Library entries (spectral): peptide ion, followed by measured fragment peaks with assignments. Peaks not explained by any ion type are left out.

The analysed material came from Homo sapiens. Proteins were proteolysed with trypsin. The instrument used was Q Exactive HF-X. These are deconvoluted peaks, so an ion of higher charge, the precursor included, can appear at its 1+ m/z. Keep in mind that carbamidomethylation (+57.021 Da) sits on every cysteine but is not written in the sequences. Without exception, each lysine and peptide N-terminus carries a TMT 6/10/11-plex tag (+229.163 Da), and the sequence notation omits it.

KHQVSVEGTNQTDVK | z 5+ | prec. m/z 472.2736
101.071|166 = immonium Q,
102.055|73 = immonium E,
110.071|213 = immonium H,
159.113|103 = int VS-CO,
187.108|81 = int VS,
230.171|815 = intact tag,
376.277|948 = y1,
475.345|463 = y2,
559.435|62 = a1,
587.429|108 = b1,
590.373|344 = y3,
691.420|107 = y4,
696.494|185 = a2,
724.489|505 = b2,
824.553|254 = a3,
852.547|868 = b3,
923.622|356 = a4,
951.616|418 = b4,
1020.638|652 = b5-H2O,
1038.648|1000 = b5,
1109.722|191 = a6,
1119.707|139 = b6-H2O,
1137.717|264 = b6,
1266.761|355 = b7,
1323.781|283 = b8,
1406.820|171 = b9-H2O
ID confidence: 99%

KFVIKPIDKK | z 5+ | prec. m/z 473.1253
230.171|1000 = intact tag,
376.276|439 = y1,
559.434|342 = a1,
587.430|278 = b1,
706.503|109 = a2,
717.472|119 = b2-NH3,
733.535|343 = y2,
734.499|129 = b2,
805.571|133 = a3,
833.567|277 = b3,
1058.702|630 = y5,
1303.910|133 = b5,
1629.071|292 = b8,
1775.180|201 = y9
ID confidence: 99%